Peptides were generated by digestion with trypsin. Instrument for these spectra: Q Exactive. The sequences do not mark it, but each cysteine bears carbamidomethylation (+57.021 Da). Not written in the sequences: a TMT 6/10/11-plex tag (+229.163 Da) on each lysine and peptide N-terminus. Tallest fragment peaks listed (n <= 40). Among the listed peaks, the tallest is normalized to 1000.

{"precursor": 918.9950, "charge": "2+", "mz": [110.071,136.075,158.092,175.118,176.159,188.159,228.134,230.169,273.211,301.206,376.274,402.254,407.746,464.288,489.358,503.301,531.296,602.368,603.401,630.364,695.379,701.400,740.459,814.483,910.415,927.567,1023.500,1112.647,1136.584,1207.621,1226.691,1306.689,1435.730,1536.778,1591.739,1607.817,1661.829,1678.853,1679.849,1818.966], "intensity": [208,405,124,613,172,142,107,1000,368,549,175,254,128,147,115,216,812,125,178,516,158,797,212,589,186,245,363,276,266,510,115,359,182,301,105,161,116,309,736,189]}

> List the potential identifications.
ATEVAILNANYMAAR [99%]

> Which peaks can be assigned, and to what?
tag ion = 230.17; b3 = 531.30; b5 = 701.40; y1 = 175.12; b6 = 814.48; b1 = 301.21; b4 = 630.36; y11 = 1207.62; immonium Y = 136.08; a1 = 273.21; y9 = 1023.50; y12 = 1306.69; y14 = 1536.78; b9 = 1112.65; y10 = 1136.58; b2 = 402.25; b7 = 927.57; a3 = 503.30; y8 = 910.42; y13 = 1435.73; a4 = 602.37; y1-NH3 = 158.09; b10 = 1226.69; internal-LN = 228.13

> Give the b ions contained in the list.
b1, b2, b3, b4, b5, b6, b7, b9 and b10.